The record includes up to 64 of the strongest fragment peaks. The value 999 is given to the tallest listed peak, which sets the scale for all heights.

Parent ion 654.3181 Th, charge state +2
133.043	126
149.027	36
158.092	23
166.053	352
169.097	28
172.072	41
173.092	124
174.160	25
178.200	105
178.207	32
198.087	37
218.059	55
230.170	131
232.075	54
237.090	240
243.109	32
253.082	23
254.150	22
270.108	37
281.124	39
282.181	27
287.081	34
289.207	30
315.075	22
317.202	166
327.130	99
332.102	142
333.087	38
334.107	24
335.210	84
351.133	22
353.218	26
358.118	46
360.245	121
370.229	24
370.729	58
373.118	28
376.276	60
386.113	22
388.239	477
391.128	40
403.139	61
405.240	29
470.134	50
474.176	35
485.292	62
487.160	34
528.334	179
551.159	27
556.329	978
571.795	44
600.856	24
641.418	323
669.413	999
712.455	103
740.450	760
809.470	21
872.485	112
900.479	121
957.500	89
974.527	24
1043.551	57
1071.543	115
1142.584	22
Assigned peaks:
ion	m/z
Imm-C(cam)	133.043
y(1)	166.053
internal AP	169.097
internal GN	172.072
y(2)-CH4SO	173.092
internal C[+57.0215]G	218.059
tag ion	230.170
internal AC[+57.0215]	232.075
y(2)	237.090
internal GNA	243.109
internal PAL	282.181
a(1)	289.207
b(1)	317.202
internal C[+57.0215]GN	332.102
y(3)-NH3	334.107
y(3)	351.133
internal APAL	353.218
a(2)	360.245
b(2)-H2O	370.229
b(2)	388.239
y(4)-NH3	391.128
internal AC[+57.0215]GN	403.139
b(3)	485.292
a(4)	528.334
y(5)-NH3	551.159
b(4)	556.329
a(5)	641.418
b(5)	669.413
a(6)	712.455
b(6)	740.450
a(7)	872.485
b(7)	900.479
b(8)	957.500
a(9)	1043.551
b(9)	1071.543
b(10)	1142.584
First choice: [+229.1629]-SAPALAC[+57.0215]GNAM[+15.9949] [very high]
Formula: C50[13C]4H91N14[15N]O18S2 | Theoretical neutral mass: 1306.6212 Da | Matched intensity: 85% | Bond coverage: 10 of 10 | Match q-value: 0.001 | Organism: Mus musculus | Order not shown by the fragments: none

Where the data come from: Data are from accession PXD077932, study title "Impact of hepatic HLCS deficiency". The sample originates from Mus musculus. The sample: run type: fraction series; material: liver; genotype: Hlcs floxed; time: 24 h fasted; tmt mix: eGFP-injected control and iCre-injected Hlcs liver knockout; fraction: 19. Proteolysis was carried out with trypsin. Measured on Orbitrap Fusion Lumos (HCD).